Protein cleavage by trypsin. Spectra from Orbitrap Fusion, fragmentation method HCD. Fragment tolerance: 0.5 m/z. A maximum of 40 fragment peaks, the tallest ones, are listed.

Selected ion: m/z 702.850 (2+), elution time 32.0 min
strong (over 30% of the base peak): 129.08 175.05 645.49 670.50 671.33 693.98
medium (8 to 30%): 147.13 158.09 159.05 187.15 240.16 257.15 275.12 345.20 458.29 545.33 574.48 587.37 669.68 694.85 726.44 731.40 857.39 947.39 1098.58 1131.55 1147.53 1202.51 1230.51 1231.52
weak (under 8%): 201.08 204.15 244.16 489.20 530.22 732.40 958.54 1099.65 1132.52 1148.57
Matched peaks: 175.05 is y1 +R, 345.20 is y3 +AV, 458.29 is y4 +L, 587.37 is y5 +E, 545.33 is y9^2+, 645.49 is y11^2+ +AE, 187.15 is b2 +DA, 947.39 is b8, 1131.55 is b10 +LA, 1230.51 is b11 +V, 158.09 is y1-NH3, 257.15 is y2-NH3, 726.44 is y6-NH3, 857.39 is y7-NH3, 958.54 is y8-NH3, 159.05 is a2, 693.98 is precursor-H2O^2+, 1132.52 is b10 isotope, 1231.52 is b11 isotope
Assignment: DAENTMRELAVR
P(correct): 99%
Not ruled out: none found
PTMs: none
Molecular formula: C56H97N19O21S
Calculated mass: 1403.6827 Da
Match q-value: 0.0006
Observed mass: 1403.685 Da